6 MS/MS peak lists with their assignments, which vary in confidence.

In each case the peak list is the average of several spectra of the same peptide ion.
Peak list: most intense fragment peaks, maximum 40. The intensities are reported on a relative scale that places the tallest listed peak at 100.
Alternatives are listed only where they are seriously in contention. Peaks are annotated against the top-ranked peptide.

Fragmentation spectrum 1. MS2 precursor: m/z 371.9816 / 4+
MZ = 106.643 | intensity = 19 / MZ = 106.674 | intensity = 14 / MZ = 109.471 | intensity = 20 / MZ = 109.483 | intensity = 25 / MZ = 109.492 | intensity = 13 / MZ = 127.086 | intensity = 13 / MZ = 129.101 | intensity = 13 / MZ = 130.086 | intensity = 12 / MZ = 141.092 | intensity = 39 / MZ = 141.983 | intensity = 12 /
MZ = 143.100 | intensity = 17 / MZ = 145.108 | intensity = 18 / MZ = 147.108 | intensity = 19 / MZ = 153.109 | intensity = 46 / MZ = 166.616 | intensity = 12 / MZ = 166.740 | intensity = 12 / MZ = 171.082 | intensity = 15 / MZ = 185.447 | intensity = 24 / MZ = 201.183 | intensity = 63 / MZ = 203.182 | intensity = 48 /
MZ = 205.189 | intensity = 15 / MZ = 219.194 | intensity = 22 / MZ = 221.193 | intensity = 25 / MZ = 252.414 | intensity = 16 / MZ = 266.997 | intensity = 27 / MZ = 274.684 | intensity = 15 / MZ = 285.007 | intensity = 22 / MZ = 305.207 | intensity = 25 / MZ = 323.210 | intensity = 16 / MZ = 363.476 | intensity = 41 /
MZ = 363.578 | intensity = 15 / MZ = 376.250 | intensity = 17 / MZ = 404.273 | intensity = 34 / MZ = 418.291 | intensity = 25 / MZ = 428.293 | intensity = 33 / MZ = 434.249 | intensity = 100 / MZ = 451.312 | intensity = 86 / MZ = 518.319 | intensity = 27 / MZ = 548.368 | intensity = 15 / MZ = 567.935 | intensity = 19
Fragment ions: 451.312 y1 +K[iTRAQ8plex] | 548.368 y2 +P | 274.684 y2²⁺ | 323.210 y3²⁺ +P | 404.273 b1 +[iTRAQ8plex]-V | 518.319 b2 +N | 305.207 tag ion
Assignment: [iTRAQ8plex]-VNAGPPPPK[iTRAQ8plex] (confident, 99%)
Elemental formula: C54[13C]14H113N17[15N]2O17; Intensity explained: 21%; Bonds covered: 5 of 8

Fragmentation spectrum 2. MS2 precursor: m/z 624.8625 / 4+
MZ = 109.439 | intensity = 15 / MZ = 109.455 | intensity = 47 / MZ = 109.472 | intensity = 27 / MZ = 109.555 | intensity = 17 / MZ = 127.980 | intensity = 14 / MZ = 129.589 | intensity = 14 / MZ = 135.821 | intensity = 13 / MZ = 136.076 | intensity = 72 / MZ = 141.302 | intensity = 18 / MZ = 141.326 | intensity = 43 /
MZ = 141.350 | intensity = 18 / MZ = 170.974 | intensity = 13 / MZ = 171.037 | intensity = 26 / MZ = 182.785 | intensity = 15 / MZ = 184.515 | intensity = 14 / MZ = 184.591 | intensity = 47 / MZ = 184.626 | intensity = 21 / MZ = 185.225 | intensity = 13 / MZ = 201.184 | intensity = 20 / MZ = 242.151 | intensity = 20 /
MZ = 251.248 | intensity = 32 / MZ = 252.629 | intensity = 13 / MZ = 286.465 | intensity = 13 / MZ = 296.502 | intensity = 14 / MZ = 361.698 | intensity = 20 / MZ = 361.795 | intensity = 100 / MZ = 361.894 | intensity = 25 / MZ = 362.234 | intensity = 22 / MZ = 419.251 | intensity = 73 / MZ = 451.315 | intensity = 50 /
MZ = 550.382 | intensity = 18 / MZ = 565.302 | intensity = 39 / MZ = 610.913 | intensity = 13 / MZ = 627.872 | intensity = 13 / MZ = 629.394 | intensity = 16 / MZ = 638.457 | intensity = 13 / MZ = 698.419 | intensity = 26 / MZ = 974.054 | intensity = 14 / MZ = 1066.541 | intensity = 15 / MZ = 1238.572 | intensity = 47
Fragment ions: 451.315 y1 +K[iTRAQ8plex] | 550.382 y2 +V | 362.234 b1 +[iTRAQ8plex]-G | 419.251 b2 +G | 629.394 b4 +PI | 698.419 b5-H2O | 242.151 internal LAG | 136.076 imm(Y)
Assignment: [iTRAQ8plex]-GGPISYADIIQLAGQSAVK[iTRAQ8plex] (fairly confident, 90%)
Elemental formula: C98[13C]14H186N28[15N]2O33; Intensity explained: 28%; Bonds covered: 5 of 18

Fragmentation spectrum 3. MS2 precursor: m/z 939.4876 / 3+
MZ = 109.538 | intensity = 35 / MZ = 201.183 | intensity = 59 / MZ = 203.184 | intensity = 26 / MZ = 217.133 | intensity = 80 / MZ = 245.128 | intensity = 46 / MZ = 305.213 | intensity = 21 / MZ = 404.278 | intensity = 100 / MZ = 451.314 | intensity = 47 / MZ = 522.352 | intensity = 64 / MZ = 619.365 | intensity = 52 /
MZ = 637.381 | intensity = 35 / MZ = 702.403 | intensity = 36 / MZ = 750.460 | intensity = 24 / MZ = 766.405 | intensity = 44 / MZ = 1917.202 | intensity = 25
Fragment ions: 451.314 y1 +K[iTRAQ8plex] | 522.352 y2 +A | 637.381 y3 +D | 750.460 y4 +L | 404.278 b1 +[iTRAQ8plex]-V | 619.365 b3 +SQ | 766.405 b4 +M[Oxidation] | 702.403 b4-CH4SO | 217.133 internal PF-CO | 245.128 internal PF | 305.213 tag ion
Assignment: [iTRAQ8plex]-VSQM[Oxidation]IEDAEPFEGEALLDAK[iTRAQ8plex] (fairly confident, 90%)
Elemental formula: C109[13C]14H198N28[15N]2O42S; Intensity explained: 79%; Bonds covered: 7 of 19

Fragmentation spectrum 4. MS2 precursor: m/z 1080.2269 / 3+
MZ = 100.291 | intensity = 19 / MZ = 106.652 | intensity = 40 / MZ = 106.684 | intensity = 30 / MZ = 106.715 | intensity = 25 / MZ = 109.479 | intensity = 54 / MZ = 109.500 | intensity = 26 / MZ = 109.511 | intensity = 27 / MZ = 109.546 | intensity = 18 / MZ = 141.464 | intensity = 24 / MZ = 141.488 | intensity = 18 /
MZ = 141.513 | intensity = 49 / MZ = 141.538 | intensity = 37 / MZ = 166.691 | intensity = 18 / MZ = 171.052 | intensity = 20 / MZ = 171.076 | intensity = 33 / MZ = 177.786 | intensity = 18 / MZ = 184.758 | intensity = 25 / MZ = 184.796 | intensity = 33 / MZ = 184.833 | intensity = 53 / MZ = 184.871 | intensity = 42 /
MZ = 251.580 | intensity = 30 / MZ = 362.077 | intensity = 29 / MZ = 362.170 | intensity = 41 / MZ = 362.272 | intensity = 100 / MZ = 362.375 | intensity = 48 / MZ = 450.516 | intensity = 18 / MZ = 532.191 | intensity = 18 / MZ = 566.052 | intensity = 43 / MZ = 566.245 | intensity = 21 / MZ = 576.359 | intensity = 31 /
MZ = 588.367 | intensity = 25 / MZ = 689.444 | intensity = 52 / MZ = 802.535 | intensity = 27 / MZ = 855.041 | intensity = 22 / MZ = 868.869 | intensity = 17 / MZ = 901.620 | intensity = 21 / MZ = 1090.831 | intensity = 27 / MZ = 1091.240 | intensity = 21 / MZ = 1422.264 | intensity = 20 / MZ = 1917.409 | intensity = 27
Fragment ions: 588.367 y2 +HK[iTRAQ8plex] | 576.359 b3 +[iTRAQ8plex]-TIG | 689.444 b4 +L | 802.535 b5 +I | 901.620 b6 +V
Assignment: [iTRAQ8plex]-TIGLIVLDGWGESDPDQYNC[Carbamidomethyl]IHK[iTRAQ8plex] (tentative, 60%)

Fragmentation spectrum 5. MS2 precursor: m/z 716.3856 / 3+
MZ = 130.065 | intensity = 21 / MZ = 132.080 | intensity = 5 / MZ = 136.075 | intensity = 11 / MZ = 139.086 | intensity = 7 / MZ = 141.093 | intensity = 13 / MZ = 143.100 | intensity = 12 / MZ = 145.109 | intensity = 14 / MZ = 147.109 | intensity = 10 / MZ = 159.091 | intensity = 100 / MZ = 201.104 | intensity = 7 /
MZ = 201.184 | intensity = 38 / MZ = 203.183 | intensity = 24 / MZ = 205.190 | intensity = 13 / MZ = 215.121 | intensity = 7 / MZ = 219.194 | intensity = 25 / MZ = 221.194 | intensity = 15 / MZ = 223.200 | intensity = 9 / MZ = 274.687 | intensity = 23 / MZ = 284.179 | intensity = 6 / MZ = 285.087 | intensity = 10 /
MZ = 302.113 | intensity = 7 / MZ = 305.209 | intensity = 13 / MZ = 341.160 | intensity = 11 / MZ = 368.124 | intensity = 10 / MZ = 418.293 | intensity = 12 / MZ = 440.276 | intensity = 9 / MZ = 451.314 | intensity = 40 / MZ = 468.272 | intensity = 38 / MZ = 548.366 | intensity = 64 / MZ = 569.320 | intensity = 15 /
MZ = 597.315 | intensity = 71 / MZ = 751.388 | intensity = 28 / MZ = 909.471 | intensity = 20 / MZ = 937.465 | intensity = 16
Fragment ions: 451.314 y1 +K[iTRAQ8plex] | 548.366 y2 +P | 274.687 y2²⁺ | 468.272 b1 +[iTRAQ8plex]-Y | 597.315 b2 +E | 751.388 b4 +PG | 937.465 b5 +W | 440.276 a1 | 569.320 a2 | 909.471 a5 | 302.113 internal WD | 341.160 internal PGW | 136.075 imm(Y) | 159.091 imm(W) | 305.209 tag ion
Assignment: [iTRAQ8plex]-YEPGWWDTFLPK[iTRAQ8plex] (confident, 99%)
Elemental formula: C91[13C]14H147N21[15N]2O25; Intensity explained: 64%; Bonds covered: 6 of 11

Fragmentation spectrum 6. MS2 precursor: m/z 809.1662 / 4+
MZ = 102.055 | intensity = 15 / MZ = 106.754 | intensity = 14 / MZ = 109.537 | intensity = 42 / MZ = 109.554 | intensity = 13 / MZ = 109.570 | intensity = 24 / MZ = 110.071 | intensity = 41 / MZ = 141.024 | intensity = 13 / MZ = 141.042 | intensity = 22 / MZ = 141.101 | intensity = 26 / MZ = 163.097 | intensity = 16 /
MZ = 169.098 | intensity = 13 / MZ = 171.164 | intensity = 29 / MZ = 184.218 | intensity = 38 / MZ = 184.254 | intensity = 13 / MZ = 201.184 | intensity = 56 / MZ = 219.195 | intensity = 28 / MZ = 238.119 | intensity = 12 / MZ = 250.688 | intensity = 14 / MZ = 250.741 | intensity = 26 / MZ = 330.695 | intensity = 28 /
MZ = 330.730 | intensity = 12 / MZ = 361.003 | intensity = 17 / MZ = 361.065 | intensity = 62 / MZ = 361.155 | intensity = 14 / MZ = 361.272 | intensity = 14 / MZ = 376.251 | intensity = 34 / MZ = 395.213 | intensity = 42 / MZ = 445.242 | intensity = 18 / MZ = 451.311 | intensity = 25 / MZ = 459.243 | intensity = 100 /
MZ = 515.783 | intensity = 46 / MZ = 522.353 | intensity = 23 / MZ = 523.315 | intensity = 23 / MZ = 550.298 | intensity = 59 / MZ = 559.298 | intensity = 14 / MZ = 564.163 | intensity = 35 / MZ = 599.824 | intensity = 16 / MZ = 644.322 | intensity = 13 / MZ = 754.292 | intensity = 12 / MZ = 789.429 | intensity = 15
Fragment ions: 451.311 y1 +K[iTRAQ8plex] | 522.353 y2 +A | 644.322 y21⁴⁺ | 376.251 b1 +[iTRAQ8plex]-A | 523.315 b2 +F | 330.695 b3²⁺ +H | 789.429 b4 +E | 395.213 b4²⁺ | 459.243 b5²⁺ +Q | 515.783 b6²⁺ +L | 559.298 b7²⁺ +S | 550.298 b7-H2O²⁺ | 599.824 b8-H2O²⁺ | 141.101 internal PA-CO | 169.098 internal PA | 102.055 imm(E) | 110.071 imm(H)
Assignment: [iTRAQ8plex]-AFHEQLSVAEITNSAFEPASMM[Oxidation]AK[iTRAQ8plex] (tentative, 45%); [iTRAQ8plex]-AFHEQLSVAEITNSAFEPASM[Oxidation]MAK[iTRAQ8plex] (tentative, 40%)
The doubt is over which residue is modified.

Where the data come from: Sample organism: Arabidopsis thaliana. Ions fragmented via HCD.